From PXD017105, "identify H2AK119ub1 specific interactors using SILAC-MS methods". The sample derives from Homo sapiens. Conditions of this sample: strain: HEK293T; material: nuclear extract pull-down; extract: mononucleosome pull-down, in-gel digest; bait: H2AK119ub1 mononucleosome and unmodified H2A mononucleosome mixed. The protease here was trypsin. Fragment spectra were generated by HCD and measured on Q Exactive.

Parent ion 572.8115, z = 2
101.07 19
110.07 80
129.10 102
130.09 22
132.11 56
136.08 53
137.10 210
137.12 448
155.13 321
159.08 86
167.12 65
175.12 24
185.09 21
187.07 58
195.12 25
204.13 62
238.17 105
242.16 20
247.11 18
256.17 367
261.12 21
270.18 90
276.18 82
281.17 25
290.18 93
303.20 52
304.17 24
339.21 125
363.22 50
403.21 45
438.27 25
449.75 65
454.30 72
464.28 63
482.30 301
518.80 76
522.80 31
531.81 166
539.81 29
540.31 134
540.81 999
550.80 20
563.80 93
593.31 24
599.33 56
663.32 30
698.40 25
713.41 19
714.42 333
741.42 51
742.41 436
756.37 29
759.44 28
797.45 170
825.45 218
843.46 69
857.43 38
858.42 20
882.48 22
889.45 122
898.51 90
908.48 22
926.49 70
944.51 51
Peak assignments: y1 155.13, y2 256.17, y3 403.21, y5 663.32, b4 482.30, b5^2 290.18, b6 742.41, b7 889.45, y1-18 137.12, y2-18 238.17, y3-64 339.21, y5-64 599.33, b4-18 464.28, b5-18^2 281.17, b7-64 825.45, a4 454.30, a6 714.42, prec-64^2 540.81, prec-18^2 563.80, imm Y 136.08
Putative IDs:
1. R[Label:13C(6)15N(4)]ITTPYM[Oxidation]TK[Label:13C(6)15N(2)] (confidence 99%)
Elemental formula: C37[13C]12H83N7[15N]6O15S
Error: +0.7 ppm
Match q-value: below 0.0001
Source protein: DNA-directed RNA polymerases I, II, and III subunit RPABC2 (POLR2F, P61218)
Residues: 51-59